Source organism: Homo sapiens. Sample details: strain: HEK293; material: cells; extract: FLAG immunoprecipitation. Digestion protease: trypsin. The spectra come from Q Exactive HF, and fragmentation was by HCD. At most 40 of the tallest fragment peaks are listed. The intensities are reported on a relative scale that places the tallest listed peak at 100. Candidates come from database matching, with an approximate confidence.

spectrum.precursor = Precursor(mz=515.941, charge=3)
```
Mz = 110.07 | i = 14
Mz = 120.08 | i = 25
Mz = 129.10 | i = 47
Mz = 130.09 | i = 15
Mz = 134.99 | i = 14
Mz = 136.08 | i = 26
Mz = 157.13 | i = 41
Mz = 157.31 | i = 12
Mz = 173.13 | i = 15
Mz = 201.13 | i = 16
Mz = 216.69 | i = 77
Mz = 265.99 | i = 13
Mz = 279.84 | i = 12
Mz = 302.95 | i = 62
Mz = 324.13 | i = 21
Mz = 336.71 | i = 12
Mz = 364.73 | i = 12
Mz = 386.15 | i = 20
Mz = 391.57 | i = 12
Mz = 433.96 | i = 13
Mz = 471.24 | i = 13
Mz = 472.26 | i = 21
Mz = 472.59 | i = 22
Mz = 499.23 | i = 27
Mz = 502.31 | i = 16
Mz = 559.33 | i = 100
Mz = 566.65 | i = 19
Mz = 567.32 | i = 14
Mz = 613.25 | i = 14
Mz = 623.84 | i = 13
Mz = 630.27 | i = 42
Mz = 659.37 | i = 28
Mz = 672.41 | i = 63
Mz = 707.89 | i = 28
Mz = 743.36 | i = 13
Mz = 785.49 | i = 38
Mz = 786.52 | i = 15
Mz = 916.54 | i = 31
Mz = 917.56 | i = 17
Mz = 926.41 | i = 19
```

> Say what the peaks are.
| m/z | ion |
|---|---|
| 502.31 | y4 |
| 559.33 | y5 +G |
| 672.41 | y6 +L |
| 336.71 | y6++ |
| 785.49 | y7 +L |
| 916.54 | y8 +M |
| 623.84 | y11++ +CNI |
| 707.89 | y13++ +PA |
| 472.26 | y13+++ |
| 630.27 | b6 |
| 129.10 | y1-H2O |
| 130.09 | y1-NH3 |
| 613.25 | b6-NH3 |
| 386.15 | int(PACN) |
| 499.23 | int(PACNI) |
| 472.59 | y13+++ M+1 |

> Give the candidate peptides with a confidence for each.
MPACNIMLLGAQRK
Confidence in the match: high, 99%
Other contenders: none close